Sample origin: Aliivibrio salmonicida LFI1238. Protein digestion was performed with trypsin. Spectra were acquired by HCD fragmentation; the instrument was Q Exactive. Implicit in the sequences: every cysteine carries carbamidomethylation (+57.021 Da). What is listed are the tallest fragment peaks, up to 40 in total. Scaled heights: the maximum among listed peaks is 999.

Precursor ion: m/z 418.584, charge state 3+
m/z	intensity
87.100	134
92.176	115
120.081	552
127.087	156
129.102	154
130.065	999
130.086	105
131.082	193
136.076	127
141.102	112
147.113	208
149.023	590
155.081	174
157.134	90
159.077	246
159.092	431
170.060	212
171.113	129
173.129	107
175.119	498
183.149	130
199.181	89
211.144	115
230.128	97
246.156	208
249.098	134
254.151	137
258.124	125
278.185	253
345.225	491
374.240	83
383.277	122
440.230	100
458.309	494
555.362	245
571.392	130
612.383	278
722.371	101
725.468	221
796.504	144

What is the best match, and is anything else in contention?
ASIWALGPLVAR [high]

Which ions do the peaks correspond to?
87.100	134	none
92.176	115	none
120.081	552	none
127.087	156	internal-GP-CO
129.102	154	none
130.065	999	none
130.086	105	none
131.082	193	a2+
136.076	127	none
141.102	112	none
147.113	208	none
149.023	590	none
155.081	174	internal-GP
157.134	90	none
159.077	246	b2+
159.092	431	W immonium
170.060	212	none
171.113	129	internal-LG
173.129	107	none
175.119	498	y1+
183.149	130	internal-PL-CO
199.181	89	none
211.144	115	internal-PL
230.128	97	internal-WA-CO
246.156	208	y2+
249.098	134	none
254.151	137	b3-H2O+
258.124	125	internal-WA
278.185	253	y5++
345.225	491	y3+
374.240	83	none
383.277	122	none
440.230	100	b4-H2O+
458.309	494	y4+
555.362	245	y5+
571.392	130	none
612.383	278	y6+
722.371	101	none
725.468	221	y7+
796.504	144	y8+

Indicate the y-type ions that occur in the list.
y1, y2, y3, y4, y5, y6, y7 and y8.